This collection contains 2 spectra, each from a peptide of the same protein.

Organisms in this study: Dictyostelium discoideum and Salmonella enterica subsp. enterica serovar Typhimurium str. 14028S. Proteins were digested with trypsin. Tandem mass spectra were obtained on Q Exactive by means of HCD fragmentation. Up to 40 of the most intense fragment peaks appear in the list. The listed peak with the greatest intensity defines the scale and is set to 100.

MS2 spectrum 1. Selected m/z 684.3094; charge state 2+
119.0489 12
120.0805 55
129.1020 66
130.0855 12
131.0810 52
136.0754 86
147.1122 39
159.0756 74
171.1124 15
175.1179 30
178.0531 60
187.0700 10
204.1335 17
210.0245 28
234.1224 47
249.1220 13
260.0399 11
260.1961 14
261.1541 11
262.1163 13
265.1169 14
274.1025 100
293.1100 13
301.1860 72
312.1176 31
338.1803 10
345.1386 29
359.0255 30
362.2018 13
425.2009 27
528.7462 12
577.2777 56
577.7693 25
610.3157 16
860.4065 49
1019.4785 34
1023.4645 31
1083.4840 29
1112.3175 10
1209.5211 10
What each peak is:
* 147.1122 = y1
* 261.1541 = y2
* 362.2018 = y3
* 610.3157 = y5
* 860.4065 = y7
* 1023.4645 = y8
* 159.0756 = b2
* 274.1025 = b3
* 345.1386 = b4
* 129.1020 = y1-H2O
* 130.0855 = y1-NH3
* 131.0810 = a2
* 187.0700 = internal AD
* 249.1220 = internal TF
* 265.1169 = internal YT
* 120.0805 = Imm-F
* 136.0754 = Imm-Y
Peptide: SADAYSYTFTNK
Probability correct: 99%

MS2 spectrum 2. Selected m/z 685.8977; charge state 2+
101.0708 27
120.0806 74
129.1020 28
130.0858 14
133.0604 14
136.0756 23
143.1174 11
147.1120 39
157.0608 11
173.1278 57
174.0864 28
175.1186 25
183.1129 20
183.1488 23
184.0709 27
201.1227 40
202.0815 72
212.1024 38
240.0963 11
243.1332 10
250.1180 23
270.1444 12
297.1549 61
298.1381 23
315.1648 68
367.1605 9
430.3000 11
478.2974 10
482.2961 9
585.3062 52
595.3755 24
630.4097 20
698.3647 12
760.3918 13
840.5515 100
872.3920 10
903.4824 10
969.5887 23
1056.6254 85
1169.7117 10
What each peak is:
* 147.1120 = y1
* 430.3000 = y4
* 630.4097 = y6
* 840.5515 = y8
* 969.5887 = y9
* 1056.6254 = y10
* 1169.7117 = y11
* 202.0815 = b2
* 315.1648 = b3
* 129.1020 = y1-H2O
* 130.0858 = y1-NH3
* 184.0709 = b2-H2O
* 297.1549 = b3-H2O
* 298.1381 = b3-NH3
* 174.0864 = a2
* 173.1278 = internal SI-CO
* 183.1129 = internal SI-H2O
* 201.1227 = internal SI
* 482.2961 = internal PISLA
* 595.3755 = internal PISLAL
Peptide: NSISQ[+0.9840]PISLALVK
Probability correct: 99%

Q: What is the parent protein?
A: Dolichyl-diphosphooligosaccharide--protein glycosyltransferase subunit swp1 (swp1, Q54HG9, Dictyostelium discoideum).

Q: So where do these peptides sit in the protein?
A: NSISQPISLALVK (317-329), SADAYSYTFTNK (508-519).

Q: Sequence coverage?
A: 25 of 685 amino acid residues (4%).